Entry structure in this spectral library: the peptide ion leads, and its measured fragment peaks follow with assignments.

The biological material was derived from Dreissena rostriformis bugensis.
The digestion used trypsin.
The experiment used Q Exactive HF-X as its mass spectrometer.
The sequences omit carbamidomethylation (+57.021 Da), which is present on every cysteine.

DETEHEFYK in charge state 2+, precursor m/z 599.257
101.071 10
102.055 17 imm. E
110.071 43 imm. H
120.081 19 imm. F
129.102 100 y1-18
130.086 37 y1-17
131.081 9
133.043 11
136.076 87 imm. Y
147.113 53 y1
155.082 11
159.077 22
175.119 26
181.061 13
195.088 8
199.071 11
200.139 11
217.082 49 a2
225.098 18
226.155 10
228.134 12
235.144 9
239.114 8 int. EH-28
245.077 32 b2
267.109 18 int. EH
276.066 9
289.162 13
310.176 19 y2
328.114 8 b3-18
348.119 17
358.151 8
372.261 21
396.158 8
414.177 7 int. HEF
457.245 12 y3
477.223 10 y7^2
497.198 12 int. ETEH
532.736 7 y8-18^2
562.284 14
586.290 15 y4
592.296 12
632.342 9
633.292 9
644.266 7
699.335 10
720.334 7
723.353 20 y5
734.332 39
741.262 18 b6
779.403 8
793.364 7
807.334 8
833.405 15
834.397 11
852.391 8 y6
858.471 22
882.436 11
888.331 12 b7
907.460 10
953.434 21 y7
972.507 9
1070.518 12
1183.588 7
1184.588 9
ID confidence: 99%

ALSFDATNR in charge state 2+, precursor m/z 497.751
101.072 11
102.055 20
104.053 12
110.072 48
112.087 8 imm. R-17
120.081 49 imm. F
129.066 8
129.102 56
130.087 19
136.076 56
143.118 47
147.113 31
155.082 7
157.134 98 a2
158.093 10 y1-17
159.077 9 int. DA-28
159.092 35
170.061 7
171.113 18
173.129 10 int. LS-28
175.119 67 y1
185.093 10
185.129 36 b2
187.072 10 int. DA
201.124 29 int. LS
207.113 37 int. SF-28
215.139 8
223.155 16
226.119 9
235.109 9 int. SF
244.166 8 a3
245.077 10
251.151 8
254.150 8 b3-18
272.134 8 y2-17
312.179 16
350.136 10 int. SFD
359.121 9
390.210 12 y3
411.248 14
424.720 16
461.246 61 y4
505.256 23
509.283 11
574.313 20
576.274 58 y5
593.249 8
634.300 19
645.335 8
646.338 14
647.306 8
694.362 7
703.354 17
706.329 8
723.340 27 y6
743.444 11
751.384 14
792.368 9 y7-18
810.372 100 y7
820.368 12
823.375 7
832.396 23
835.376 11
963.426 13
ID confidence: 99%

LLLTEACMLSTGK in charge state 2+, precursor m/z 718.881
101.071 7
104.053 7 imm. M
110.072 18
120.081 22
129.102 26 y1-18
130.065 10
130.086 7 y1-17
131.118 8
136.076 39
147.113 14 y1
155.081 8
159.077 6
159.091 30
169.134 9
171.113 8
175.054 20
175.120 14
179.048 31
187.144 8
197.128 11
199.180 29 a2
200.140 7
201.124 11
210.026 7
212.103 14
215.139 9
217.081 7
217.137 6
225.123 13
227.176 33 b2
230.114 7
242.150 100
249.161 6
265.119 7
272.176 44
274.123 19
283.140 17
292.132 21
300.170 27
383.208 6
392.214 11 y4
411.205 6
428.229 70
461.186 13
478.209 23
485.306 9
505.297 8 y5
616.373 6
629.299 8
774.423 8
796.359 8
834.420 9
854.521 9
867.403 14 y8
911.484 15
933.392 6
988.539 8
996.449 12 y9
1040.523 18
1059.574 8
1090.591 15
1091.579 9
1097.495 19 y10
1210.582 8 y11
ID confidence: 99%